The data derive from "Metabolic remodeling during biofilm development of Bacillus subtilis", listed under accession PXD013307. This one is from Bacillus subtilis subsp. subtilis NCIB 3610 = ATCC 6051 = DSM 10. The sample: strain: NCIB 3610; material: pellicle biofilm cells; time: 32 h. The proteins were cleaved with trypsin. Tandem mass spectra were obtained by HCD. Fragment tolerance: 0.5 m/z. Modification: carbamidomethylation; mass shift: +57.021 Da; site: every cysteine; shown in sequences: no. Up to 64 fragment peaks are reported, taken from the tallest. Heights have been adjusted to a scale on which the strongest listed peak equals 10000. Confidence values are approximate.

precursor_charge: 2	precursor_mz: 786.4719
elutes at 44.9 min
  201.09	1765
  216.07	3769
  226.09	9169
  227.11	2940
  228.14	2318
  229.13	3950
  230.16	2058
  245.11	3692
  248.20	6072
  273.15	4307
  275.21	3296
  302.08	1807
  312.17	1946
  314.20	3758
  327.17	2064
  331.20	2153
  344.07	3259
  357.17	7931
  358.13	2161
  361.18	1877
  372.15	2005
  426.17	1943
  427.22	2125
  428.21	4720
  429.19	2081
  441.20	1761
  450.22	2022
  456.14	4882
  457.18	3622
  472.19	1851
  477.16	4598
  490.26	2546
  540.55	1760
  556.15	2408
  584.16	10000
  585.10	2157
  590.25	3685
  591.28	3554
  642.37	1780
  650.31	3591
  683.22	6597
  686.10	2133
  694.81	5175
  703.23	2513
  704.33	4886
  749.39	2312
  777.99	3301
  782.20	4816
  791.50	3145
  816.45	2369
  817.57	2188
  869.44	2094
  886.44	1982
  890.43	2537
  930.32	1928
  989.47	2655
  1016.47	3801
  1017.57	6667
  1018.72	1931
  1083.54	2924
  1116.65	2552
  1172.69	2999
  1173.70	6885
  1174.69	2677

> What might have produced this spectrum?
1) AISQGVSLLILSDKK, very high, 99%

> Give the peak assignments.
y13(2+) 694.81
y4 477.16
y9 1016.47
y5 590.25
y2 275.21
y11 1172.69
y6 703.23
b6 556.15
y7 816.45
b9 869.44
a4 or y3-H2O 372.15

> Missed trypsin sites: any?
1, after K14.

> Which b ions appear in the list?
b6 and b9.

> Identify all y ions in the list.
y2, y4, y5, y6, y7, y9, y11 and y13.

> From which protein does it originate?
Glutamate synthase [NADPH] large chain (gltA, P39812), residues 607 to 621.